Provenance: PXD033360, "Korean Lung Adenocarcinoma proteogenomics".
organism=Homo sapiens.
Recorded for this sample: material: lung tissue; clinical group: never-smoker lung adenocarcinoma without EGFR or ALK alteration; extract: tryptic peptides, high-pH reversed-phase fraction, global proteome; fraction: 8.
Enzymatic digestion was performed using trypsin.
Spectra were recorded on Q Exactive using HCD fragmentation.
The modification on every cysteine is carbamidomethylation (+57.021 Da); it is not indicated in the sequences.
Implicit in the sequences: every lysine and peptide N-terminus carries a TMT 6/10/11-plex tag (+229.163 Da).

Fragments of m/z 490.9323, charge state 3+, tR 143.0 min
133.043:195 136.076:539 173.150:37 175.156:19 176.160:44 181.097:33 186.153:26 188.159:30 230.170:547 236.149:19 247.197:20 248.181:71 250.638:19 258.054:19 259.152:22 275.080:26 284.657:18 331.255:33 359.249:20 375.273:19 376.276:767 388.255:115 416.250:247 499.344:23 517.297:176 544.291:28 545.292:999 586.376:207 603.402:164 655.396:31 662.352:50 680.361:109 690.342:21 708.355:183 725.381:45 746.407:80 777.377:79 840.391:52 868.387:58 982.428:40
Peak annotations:
y(1) +K	376.28
y(3) +NL	603.40
b(1) +W	416.25
b(2) +E	545.29
b(3) +Y	708.36
b(4) +C	868.39
b(5) +N	982.43
y(1)-NH3	359.25
y(3)-NH3	586.38
y(4)-NH3	746.41
b(3)-H2O	690.34
a(1)	388.26
a(2)	517.30
a(3)	680.36
a(4)	840.39
int. CN	275.08
Imm-C(cam)	133.04
Imm-Y	136.08
tag ion	230.17
Assignment: WEYCNLK (99%)
Calculated monoisotopic mass: 1469.7743 Da | Precursor error: +0.5 ppm | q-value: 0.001 | Taxon: Homo sapiens